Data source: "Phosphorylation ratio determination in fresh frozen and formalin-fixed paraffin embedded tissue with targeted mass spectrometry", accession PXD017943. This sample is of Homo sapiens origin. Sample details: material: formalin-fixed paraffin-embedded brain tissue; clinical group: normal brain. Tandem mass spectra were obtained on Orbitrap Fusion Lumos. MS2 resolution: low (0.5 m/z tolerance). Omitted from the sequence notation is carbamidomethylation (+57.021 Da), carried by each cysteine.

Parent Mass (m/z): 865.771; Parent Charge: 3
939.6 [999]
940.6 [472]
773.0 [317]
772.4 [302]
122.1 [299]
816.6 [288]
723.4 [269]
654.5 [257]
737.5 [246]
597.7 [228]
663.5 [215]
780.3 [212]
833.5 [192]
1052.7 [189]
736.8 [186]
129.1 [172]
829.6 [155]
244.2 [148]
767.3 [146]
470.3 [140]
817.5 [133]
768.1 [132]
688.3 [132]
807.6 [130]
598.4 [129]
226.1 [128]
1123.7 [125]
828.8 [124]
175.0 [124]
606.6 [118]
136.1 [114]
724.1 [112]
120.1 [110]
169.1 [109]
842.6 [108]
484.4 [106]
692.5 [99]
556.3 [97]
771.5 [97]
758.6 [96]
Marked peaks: 120.1 (immonium F), 129.1 (a(1)), 175.0 (y(1)), 470.3 (y(9)^2+), 484.4 (y(4)), 556.3 (b(10)^2+), 654.5 (b(12)-18^2+), 663.5 (b(12)^2+), 692.5 (y(13)^2+), 723.4 (b(14)-98^2+), 736.8 (b(13)^2+), 771.5 (y(7)), 772.4 (b(14)^2+), 780.3 (b(15)-98^2+), 807.6 (y(15)^2+), 828.8 (b(15)^2+ or b(16)-98^2+), 833.5 (prec-98^3+), 842.6 (y(8)), 939.6 (y(9)), 940.6 (y(9) isotope), 1052.7 (y(10)), 1123.7 (y(11))
Plausible peptides:
* RRGSS(+79.97)GSVDETLFALPAASEPVIR, probability 0.30
* RRGS(+79.97)SGSVDETLFALPAASEPVIR, probability 0.30
* RRGSSGS(+79.97)VDETLFALPAASEPVIR, probability 0.30
Species: Homo sapiens